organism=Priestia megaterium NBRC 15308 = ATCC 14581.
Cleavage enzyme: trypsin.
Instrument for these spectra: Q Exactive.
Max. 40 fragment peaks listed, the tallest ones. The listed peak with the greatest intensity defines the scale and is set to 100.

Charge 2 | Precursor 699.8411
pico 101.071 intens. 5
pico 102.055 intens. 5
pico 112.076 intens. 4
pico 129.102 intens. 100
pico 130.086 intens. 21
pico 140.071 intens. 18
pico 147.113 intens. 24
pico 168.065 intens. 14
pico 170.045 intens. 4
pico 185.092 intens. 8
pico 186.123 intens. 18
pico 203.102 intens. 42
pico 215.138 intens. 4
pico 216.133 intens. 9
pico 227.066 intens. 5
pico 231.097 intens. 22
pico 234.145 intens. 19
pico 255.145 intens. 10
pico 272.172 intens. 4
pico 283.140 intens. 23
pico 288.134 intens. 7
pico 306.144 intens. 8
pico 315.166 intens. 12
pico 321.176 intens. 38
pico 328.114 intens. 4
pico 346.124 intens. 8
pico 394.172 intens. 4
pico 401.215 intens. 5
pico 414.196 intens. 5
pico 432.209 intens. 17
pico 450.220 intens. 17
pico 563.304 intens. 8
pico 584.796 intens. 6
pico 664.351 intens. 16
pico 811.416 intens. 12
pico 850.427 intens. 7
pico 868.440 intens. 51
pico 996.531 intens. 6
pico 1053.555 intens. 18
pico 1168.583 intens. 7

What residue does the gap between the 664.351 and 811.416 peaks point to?
The step is 147.065; phenylalanine (F) has residue mass 147.068 and matches it.

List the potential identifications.
TEDGKGFTIESSK
Confidence: near certain, 99%

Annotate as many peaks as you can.
y1-H2O 129.102, y8 868.440, a2 203.102, y3 321.176, y1 147.113, b2 231.097, y1-NH3 130.086, y2 234.145, int(GK) 186.123, y10 1053.555, y4 450.220, y4-H2O 432.209, y6 664.351, y7 811.416, y2-H2O 216.133, int(GFT) 306.144, y5 563.304, b3 346.124, int(GFT-H2O) 288.134, y8-H2O 850.427, y11 1168.583, y11++ 584.796, y9 996.531, immonium E 102.055, b3-H2O 328.114, int(TI) 215.138

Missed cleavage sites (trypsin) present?
missed=1; after K5.

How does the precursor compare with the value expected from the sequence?
The m/z should be 699.8410 in theory, so the error is +0.1 ppm.

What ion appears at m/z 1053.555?
The signal at m/z 1053.555 corresponds to y10, namely the last 10 residues (GKGFTIESSK), charge 1+.